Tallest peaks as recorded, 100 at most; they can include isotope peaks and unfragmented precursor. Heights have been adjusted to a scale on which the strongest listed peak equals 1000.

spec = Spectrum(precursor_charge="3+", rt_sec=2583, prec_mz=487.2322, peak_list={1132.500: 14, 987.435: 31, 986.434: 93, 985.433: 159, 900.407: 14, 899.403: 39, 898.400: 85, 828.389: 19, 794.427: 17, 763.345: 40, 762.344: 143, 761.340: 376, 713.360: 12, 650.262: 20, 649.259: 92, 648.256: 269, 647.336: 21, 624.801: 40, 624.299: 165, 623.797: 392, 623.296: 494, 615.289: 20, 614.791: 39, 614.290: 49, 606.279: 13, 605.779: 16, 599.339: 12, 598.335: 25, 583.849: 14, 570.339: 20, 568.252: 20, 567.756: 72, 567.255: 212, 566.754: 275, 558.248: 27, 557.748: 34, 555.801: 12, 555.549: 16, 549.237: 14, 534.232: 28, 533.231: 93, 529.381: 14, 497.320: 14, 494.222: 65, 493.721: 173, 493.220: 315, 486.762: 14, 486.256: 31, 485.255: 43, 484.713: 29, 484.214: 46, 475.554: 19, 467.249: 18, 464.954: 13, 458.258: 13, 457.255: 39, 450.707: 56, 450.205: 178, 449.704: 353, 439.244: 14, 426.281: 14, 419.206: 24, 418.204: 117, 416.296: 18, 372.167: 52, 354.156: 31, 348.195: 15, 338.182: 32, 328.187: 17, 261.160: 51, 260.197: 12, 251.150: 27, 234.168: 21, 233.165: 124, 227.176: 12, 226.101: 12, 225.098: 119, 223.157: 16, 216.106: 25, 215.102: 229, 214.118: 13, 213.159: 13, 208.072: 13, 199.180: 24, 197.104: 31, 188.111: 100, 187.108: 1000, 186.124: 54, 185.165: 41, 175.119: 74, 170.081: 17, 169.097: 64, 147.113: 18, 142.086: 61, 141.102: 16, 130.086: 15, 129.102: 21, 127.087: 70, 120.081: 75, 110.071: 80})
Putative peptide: N[Deamidated]VLFSHLDDNER
Probability correct: 99%
Modifications: deamidation on N1; Elemental formula: C62H94N18O23; Mass error: +0.6 ppm; Protein: cAMP-dependent protein kinase type I-alpha regulatory subunit (PRKAR1A, P10644); Measured neutral mass: 1458.675 Da
Ions assigned: [(110.071, "imm. H"), (120.081, "imm. F"), (175.119, "y1"), (185.165, "int. VL-28"), (187.108, "a2"), (188.111, "a2+i"), (197.104, "int. SH-28"), (213.159, "int. VL"), (215.102, "b2"), (216.106, "b2+i"), (223.157, "int. HL-28"), (225.098, "int. SH"), (226.101, "int. SH+i"), (233.165, "int. LF-28"), (234.168, "int. LF-28+i"), (251.150, "int. HL"), (261.160, "int. LF"), (328.187, "b3"), (338.182, "int. SHL"), (372.167, "y6-18^2"), (418.204, "y3"), (419.206, "y3+i"), (449.704, "y7^2"), (450.205, "y7^2+i"), (450.707, "y7^2+2i"), (484.214, "y8-18^2"), (484.713, "y8-18^2+i"), (493.220, "y8^2"), (493.721, "y8^2+i"), (494.222, "y8^2+2i"), (533.231, "y4"), (534.232, "y4+i"), (557.748, "y9-18^2"), (558.248, "y9-18^2+i"), (566.754, "y9^2"), (567.255, "y9^2+i"), (567.756, "y9^2+2i"), (614.290, "y10-18^2"), (614.791, "y10-18^2+i"), (615.289, "y10-18^2+2i"), (623.296, "y10^2"), (623.797, "y10^2+i"), (624.299, "y10^2+2i"), (624.801, "y10^2+3i"), (648.256, "y5"), (649.259, "y5+i"), (650.262, "y5+2i"), (761.340, "y6"), (762.344, "y6+i"), (763.345, "y6+2i"), (898.400, "y7"), (899.403, "y7+i"), (900.407, "y7+2i"), (985.433, "y8"), (986.434, "y8+i"), (987.435, "y8+2i"), (1132.500, "y9")]

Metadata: Source organism: Homo sapiens. Proteolysis was carried out with trypsin. Fragmentation by HCD.